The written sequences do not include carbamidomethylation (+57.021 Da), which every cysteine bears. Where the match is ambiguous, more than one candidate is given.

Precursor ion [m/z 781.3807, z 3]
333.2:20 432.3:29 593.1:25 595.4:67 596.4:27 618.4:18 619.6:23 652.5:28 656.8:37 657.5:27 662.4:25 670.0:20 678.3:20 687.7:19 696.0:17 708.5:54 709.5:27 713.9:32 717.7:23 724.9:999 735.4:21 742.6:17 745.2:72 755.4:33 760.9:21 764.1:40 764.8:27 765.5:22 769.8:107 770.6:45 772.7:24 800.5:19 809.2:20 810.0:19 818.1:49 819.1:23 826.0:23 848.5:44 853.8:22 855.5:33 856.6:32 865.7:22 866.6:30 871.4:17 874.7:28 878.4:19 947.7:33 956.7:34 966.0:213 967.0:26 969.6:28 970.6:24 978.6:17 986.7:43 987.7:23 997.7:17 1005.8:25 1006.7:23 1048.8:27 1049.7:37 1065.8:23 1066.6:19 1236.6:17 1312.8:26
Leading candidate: IVDNCPDKASATTNFLYVSAR
Assignment confidence: 0.99
Modified residues: only the fixed ones
Backbone bonds with an ion: 7 of 20
Protein match: Vesicle-fusing ATPase (CHLRE_10g461250v5, A8I175)
Residues: 5-25
Taxon: Chlamydomonas reinhardtii
Measured neutral mass: 2341.120 Da
Residues the ladder does not order: I1-V2, D3-T13, S19-R21
Fragment assignments: 333.2: y3; 432.3: y4; 595.4: y5; 596.4: y5 isotope; 708.5: y6; 709.5: y6 isotope; 818.1: b15++; 855.5: y7; 874.7: b16++; 969.6: y8; 1065.8: y19++

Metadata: In terms of species, the sample is from Chlamydomonas reinhardtii. Sample conditions: run type: fraction series; strain: UTEX 2337 (cell wall-less); material: whole cells; extract: nuclear extract (CelLytic PN kit); method: size exclusion fractionation (BioSep-SEC-s4000), Orbitrap Fusion; fraction: 34. Digest: trypsin. Fragment m/z values are accurate only to about 0.5.